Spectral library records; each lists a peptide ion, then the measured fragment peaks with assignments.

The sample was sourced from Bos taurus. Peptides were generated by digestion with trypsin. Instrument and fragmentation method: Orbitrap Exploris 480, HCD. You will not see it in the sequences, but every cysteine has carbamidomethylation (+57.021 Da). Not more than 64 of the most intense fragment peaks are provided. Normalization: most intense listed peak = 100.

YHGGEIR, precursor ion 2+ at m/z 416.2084
110.07 = 59 [H immonium]
112.09 = 3 [R-NH3 immonium]
115.09 = 2
116.07 = 3
129.10 = 73
130.05 = 3
130.09 = 27
136.08 = 17 [Y immonium]
138.07 = 3
141.10 = 3
143.12 = 4
147.08 = 4
147.11 = 100
157.10 = 13
158.09 = 6 [y1-NH3]
166.06 = 19
171.08 = 3
171.11 = 3
175.12 = 22 [y1]
185.16 = 8
186.12 = 4
187.07 = 6
195.09 = 5
197.13 = 2
204.10 = 10
213.16 = 3
225.16 = 6
228.11 = 12
235.08 = 4
242.19 = 11
244.09 = 6 [int. GGE]
252.11 = 4 [int. HGG]
255.14 = 3
260.20 = 50
270.18 = 11
271.18 = 5 [y2-NH3]
272.17 = 2
273.13 = 17 [a2]
284.10 = 17
288.20 = 31 [y2]
299.21 = 2
301.13 = 31 [b2]
317.22 = 69
318.15 = 3
325.67 = 3 [y6-H2O++]
329.18 = 2
334.68 = 63 [y6++]
352.09 = 3
365.64 = 3
381.15 = 6 [int. HGGE]
398.24 = 7
398.28 = 7
398.69 = 15
407.70 = 4 [precursor-NH3++]
458.27 = 3
467.22 = 4
474.27 = 7 [y4]
509.18 = 2
514.26 = 3 [y5-NH3]
531.29 = 97 [y5]
540.31 = 6
580.31 = 6
660.33 = 3
668.35 = 7 [y6]
Est. probability: 98%

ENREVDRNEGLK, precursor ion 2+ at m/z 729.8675
110.07 = 9
126.06 = 5
129.10 = 28 [y1-H2O]
130.09 = 7 [y1-NH3]
136.08 = 17
138.05 = 14
147.08 = 9
147.11 = 20 [y1]
157.10 = 4
168.07 = 6
175.12 = 17
185.09 = 8
190.05 = 15
204.09 = 8
220.11 = 6
260.16 = 6
294.15 = 10
298.14 = 5
310.18 = 17
321.16 = 4
344.15 = 6 [int. EVD]
356.11 = 6
400.19 = 5 [b3]
413.17 = 5
420.11 = 6
425.20 = 5
464.18 = 5
474.25 = 6
501.24 = 17
503.29 = 7
541.22 = 7
559.24 = 6
560.30 = 5 [y5]
563.25 = 5 [b9-NH3++]
571.76 = 15 [b9++]
573.13 = 4
588.31 = 4
601.29 = 8
601.80 = 4
606.75 = 12
609.28 = 5
642.82 = 5
656.82 = 22 [b11++]
665.28 = 38
665.35 = 35 [y11++]
665.82 = 100
666.33 = 42
699.38 = 6 [y6-NH3]
699.85 = 8
701.37 = 31
702.30 = 7
702.38 = 6
708.86 = 5
712.31 = 9
712.37 = 11
712.85 = 18
716.40 = 18 [y6]
720.86 = 68 [precursor-H2O++]
721.36 = 98 [precursor-NH3++]
743.33 = 24 [b6]
1059.54 = 5 [y9]
1182.52 = 5 [b10-NH3]
1293.66 = 5
1295.61 = 4
Est. probability: 99%

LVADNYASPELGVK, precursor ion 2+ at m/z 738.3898
120.08 = 1
129.10 = 2 [y1-H2O]
130.09 = 1 [y1-NH3]
133.04 = 11
136.08 = 7 [Y immonium]
139.05 = 1
147.11 = 2 [y1]
157.06 = 1
159.08 = 1
171.11 = 1
181.10 = 1
183.11 = 1
185.16 = 22 [a2]
187.07 = 3
187.11 = 1
202.06 = 1
213.16 = 11 [b2]
220.07 = 3
227.10 = 1
229.15 = 63 [y2-NH3]
230.06 = 10
230.08 = 1
233.13 = 3
235.14 = 2
248.07 = 20
261.12 = 6
284.20 = 1 [b3]
300.15 = 2 [int. ELG]
301.11 = 2 [int. ADN]
301.13 = 5
303.20 = 3 [y3]
319.14 = 9
324.10 = 2
329.11 = 2
329.13 = 82
340.19 = 1 [int. PEL]
347.12 = 2
347.14 = 100
350.17 = 3
367.20 = 2
392.22 = 28 [y8-NH3++]
399.22 = 1 [b4]
411.13 = 1
416.29 = 4 [y4]
436.18 = 1 [int. NYAS]
464.19 = 1
465.18 = 2
468.24 = 1
482.21 = 18
492.19 = 3
496.24 = 1 [b5-NH3]
496.28 = 1 [int. PELGV]
510.20 = 14
579.26 = 1
642.38 = 12 [y6]
723.33 = 1
729.41 = 10 [y7]
800.45 = 13 [y8]
963.52 = 5 [y9]
1047.51 = 4
1077.56 = 3 [y10]
1192.58 = 4 [y11]
1246.60 = 1 [y12-NH3]
1263.62 = 9 [y12]
Est. probability: 99%

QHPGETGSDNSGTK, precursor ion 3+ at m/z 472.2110
110.07 = 100 [H immonium]
129.07 = 20
129.10 = 68 [y1-H2O]
130.05 = 20
130.09 = 21 [y1-NH3]
146.09 = 17
147.08 = 35
147.11 = 54 [y1]
155.09 = 13
175.12 = 22
186.09 = 21
186.12 = 40
212.10 = 14
213.09 = 18
214.12 = 94
221.10 = 24
239.11 = 27
240.10 = 34
244.17 = 15
248.11 = 35 [b2-H2O]
249.10 = 49 [b2-NH3]
257.12 = 22
260.20 = 87
266.12 = 15 [b2]
284.12 = 19 [int. PGE]
298.10 = 14
305.18 = 18 [y3]
321.10 = 14
327.20 = 25
353.61 = 15
354.11 = 24
354.60 = 30
360.12 = 15
360.60 = 14
363.12 = 24
367.12 = 13
368.12 = 21
368.61 = 21
369.12 = 49
369.61 = 39
376.13 = 22
377.13 = 32
378.12 = 56
381.13 = 15
381.62 = 17
382.13 = 41
382.62 = 35
390.13 = 25
390.63 = 15
391.13 = 68
391.62 = 27
392.21 = 20 [y4]
399.14 = 15
400.14 = 39
413.15 = 14
422.15 = 16
456.28 = 24
506.26 = 29 [y5]
621.28 = 44 [y6]
643.32 = 37
647.35 = 43
708.31 = 32 [y7]
765.34 = 35 [y8]
807.38 = 59
Est. probability: 99%

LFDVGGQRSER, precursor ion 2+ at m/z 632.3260
110.07 = 25
112.09 = 5 [R-NH3 immonium]
120.08 = 22 [F immonium]
129.10 = 23
130.05 = 6
130.09 = 5
133.04 = 6
136.08 = 13
143.12 = 5
147.08 = 12
147.11 = 12
173.13 = 4
175.12 = 35 [y1]
187.11 = 9
197.13 = 5
201.12 = 6
209.10 = 4
215.14 = 8
225.12 = 5
227.07 = 6
229.12 = 5
233.16 = 22 [a2]
241.08 = 4
243.13 = 5
245.08 = 5
258.11 = 4
260.16 = 4
261.16 = 10 [b2]
263.10 = 4 [int. FD]
287.10 = 4
305.18 = 4
354.16 = 4
355.17 = 6
366.18 = 6
372.17 = 5
373.18 = 5
376.19 = 20 [b3]
391.19 = 5 [y3]
395.20 = 5 [y7++]
418.26 = 4
444.74 = 100 [y8++]
469.19 = 17
500.21 = 6
502.25 = 9 [y9++]
517.23 = 6
535.75 = 6
568.35 = 21
575.79 = 10 [y10++]
600.27 = 14
614.80 = 4
615.30 = 4
623.32 = 8 [precursor-H2O++]
623.81 = 8 [precursor-NH3++]
715.35 = 7 [y6-NH3]
749.32 = 6
772.37 = 31 [y7-NH3]
789.40 = 5 [y7]
871.44 = 12 [y8-NH3]
986.47 = 21 [y9-NH3]
1003.49 = 5 [y9]
1061.54 = 7 [a10]
1089.53 = 12 [b10]
1107.55 = 8
1133.54 = 8 [y10-NH3]
Est. probability: 99%